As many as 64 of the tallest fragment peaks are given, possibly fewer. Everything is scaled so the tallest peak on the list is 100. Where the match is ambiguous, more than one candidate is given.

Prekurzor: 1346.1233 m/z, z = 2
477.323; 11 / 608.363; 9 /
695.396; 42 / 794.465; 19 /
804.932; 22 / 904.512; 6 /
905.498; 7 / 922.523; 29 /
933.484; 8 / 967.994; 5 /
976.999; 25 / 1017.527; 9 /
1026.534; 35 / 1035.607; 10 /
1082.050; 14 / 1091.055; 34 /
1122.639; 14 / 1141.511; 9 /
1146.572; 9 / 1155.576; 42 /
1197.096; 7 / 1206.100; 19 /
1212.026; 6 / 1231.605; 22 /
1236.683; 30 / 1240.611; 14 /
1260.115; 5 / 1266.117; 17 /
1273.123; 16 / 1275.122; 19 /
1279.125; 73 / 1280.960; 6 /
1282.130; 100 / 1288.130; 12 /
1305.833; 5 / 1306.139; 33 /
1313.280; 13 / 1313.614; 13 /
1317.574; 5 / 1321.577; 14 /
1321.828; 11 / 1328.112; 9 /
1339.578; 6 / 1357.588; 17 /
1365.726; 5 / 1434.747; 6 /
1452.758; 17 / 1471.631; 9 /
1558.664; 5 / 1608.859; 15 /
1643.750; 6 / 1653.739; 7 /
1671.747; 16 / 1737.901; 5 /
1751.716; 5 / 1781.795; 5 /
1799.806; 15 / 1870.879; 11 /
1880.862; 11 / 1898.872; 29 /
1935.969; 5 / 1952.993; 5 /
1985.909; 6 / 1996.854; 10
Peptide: [Acetyl]-ASTEEVS[Phospho]QERSENSIQVSMTK[TMT6plex]
Posterior probability: 50%
Other candidates: [Acetyl]-AS[Phospho]TEEVSQERSENSIQVSMTK[TMT6plex] (confidence 30%); [Acetyl]-AST[Phospho]EEVSQERSENSIQVSMTK[TMT6plex] (confidence 20%)
Same sequence; the site is what is uncertain.
Species: Plasmodium falciparum; Neutral mass: 2690.232 Da
Explained peaks, assuming the first:
477.323; 11 = y2 / 608.363; 9 = y3 /
695.396; 42 = y4 / 794.465; 19 = y5 /
804.932; 22 = y12^2 / 904.512; 6 = y6-H2O /
905.498; 7 = y6-NH3 / 922.523; 29 = y6 /
933.484; 8 = y14^2 / 967.994; 5 = y15-H3PO4^2 /
976.999; 25 = unassigned / 1017.527; 9 = y16-H3PO4^2 /
1026.534; 35 = unassigned / 1035.607; 10 = y7 /
1082.050; 14 = y17-H3PO4^2 / 1091.055; 34 = unassigned /
1122.639; 14 = y8 / 1141.511; 9 = b10-H3PO4 /
1146.572; 9 = y18-H3PO4^2 / 1155.576; 42 = unassigned /
1197.096; 7 = y19-H3PO4^2 / 1206.100; 19 = unassigned /
1212.026; 6 = unassigned / 1231.605; 22 = unassigned /
1236.683; 30 = y9 / 1240.611; 14 = y20-H3PO4^2 /
1260.115; 5 = unassigned / 1266.117; 17 = unassigned /
1273.123; 16 = unassigned / 1275.122; 19 = unassigned /
1279.125; 73 = unassigned / 1280.960; 6 = unassigned /
1282.130; 100 = unassigned / 1288.130; 12 = unassigned /
1305.833; 5 = unassigned / 1306.139; 33 = unassigned /
1313.280; 13 = unassigned / 1313.614; 13 = unassigned /
1317.574; 5 = unassigned / 1321.577; 14 = unassigned /
1321.828; 11 = unassigned / 1328.112; 9 = unassigned /
1339.578; 6 = unassigned / 1357.588; 17 = b12-H3PO4 /
1365.726; 5 = y10 / 1434.747; 6 = y11-H2O /
1452.758; 17 = y11 / 1471.631; 9 = b13-H3PO4 /
1558.664; 5 = b14-H3PO4 / 1608.859; 15 = y12 /
1643.750; 6 = unassigned / 1653.739; 7 = unassigned /
1671.747; 16 = b15-H3PO4 / 1737.901; 5 = y13 /
1751.716; 5 = b15-H2O / 1781.795; 5 = unassigned /
1799.806; 15 = b16-H3PO4 / 1870.879; 11 = unassigned /
1880.862; 11 = unassigned / 1898.872; 29 = b17-H3PO4 /
1935.969; 5 = unassigned / 1952.993; 5 = unassigned /
1985.909; 6 = b18-H3PO4 / 1996.854; 10 = b17

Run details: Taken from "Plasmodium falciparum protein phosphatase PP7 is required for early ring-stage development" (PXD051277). Organism(s): Plasmodium falciparum 3D7. Proteolytic enzyme: trypsin. The peptide ions were fragmented by CID; the mass spectrometer was Orbitrap Eclipse.